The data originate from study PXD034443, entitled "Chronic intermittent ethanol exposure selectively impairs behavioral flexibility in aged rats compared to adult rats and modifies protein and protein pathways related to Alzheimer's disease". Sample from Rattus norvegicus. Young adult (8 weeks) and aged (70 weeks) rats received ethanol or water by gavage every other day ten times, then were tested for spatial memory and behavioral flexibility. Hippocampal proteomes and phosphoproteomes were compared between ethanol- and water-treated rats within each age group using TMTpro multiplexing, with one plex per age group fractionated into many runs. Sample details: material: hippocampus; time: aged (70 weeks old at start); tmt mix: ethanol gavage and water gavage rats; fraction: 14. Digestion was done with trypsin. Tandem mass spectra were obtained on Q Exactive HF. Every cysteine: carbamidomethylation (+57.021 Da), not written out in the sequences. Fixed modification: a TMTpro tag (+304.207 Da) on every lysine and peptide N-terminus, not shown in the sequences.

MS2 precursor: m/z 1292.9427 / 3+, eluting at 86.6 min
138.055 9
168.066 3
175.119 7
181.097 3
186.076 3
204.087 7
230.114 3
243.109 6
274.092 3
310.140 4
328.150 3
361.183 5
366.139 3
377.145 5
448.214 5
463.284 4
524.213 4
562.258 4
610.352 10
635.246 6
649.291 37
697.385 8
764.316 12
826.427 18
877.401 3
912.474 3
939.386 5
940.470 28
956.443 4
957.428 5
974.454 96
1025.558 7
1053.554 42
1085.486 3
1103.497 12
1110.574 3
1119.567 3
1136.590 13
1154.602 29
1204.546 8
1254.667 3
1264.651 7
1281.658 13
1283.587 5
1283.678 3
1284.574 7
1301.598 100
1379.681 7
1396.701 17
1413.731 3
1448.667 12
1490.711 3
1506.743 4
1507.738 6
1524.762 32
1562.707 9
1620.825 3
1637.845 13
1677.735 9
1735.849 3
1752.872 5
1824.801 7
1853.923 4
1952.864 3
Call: GTFSENLTQNQIDTAQFDNFPTEPLDSNSGER
Confidence in the match: almost certain, 99%
Calculated monoisotopic mass: 3875.8047 Da | Protein's organism: Rattus norvegicus | Measured neutral mass: 3875.806 Da | Order not shown by the fragments: G1-T2, Q9-N10, G30-E31
Peak identities:
175.119 y1
181.097 y3 2+
230.114 internal-TQ
243.109 internal-QN
310.140 internal-PTE-H2O
328.150 internal-PTE
361.183 y3
377.145 internal-FDN
448.214 y4
463.284 b2
524.213 internal-FDNF
562.258 y5
610.352 b3
649.291 y6
697.385 b4
764.316 y7
826.427 b5
877.401 y8
912.474 a6
940.470 b6
956.443 y9-H2O
957.428 y9-NH3
974.454 y9
1025.558 a7
1053.554 b7
1085.486 y10-H2O
1103.497 y10
1136.590 b8-H2O
1154.602 b8
1204.546 y11
1264.651 b9-H2O
1283.587 y12-H2O
1284.574 y12-NH3
1301.598 y12
1379.681 b10-NH3
1396.701 b10
1448.667 y13
1506.743 b11-H2O
1507.738 b11-NH3
1524.762 b11
1562.707 y14
1620.825 b12-NH3
1637.845 b12
1677.735 y15
1735.849 b13-NH3
1752.872 b13
1824.801 y16
1853.923 b14
1952.864 y17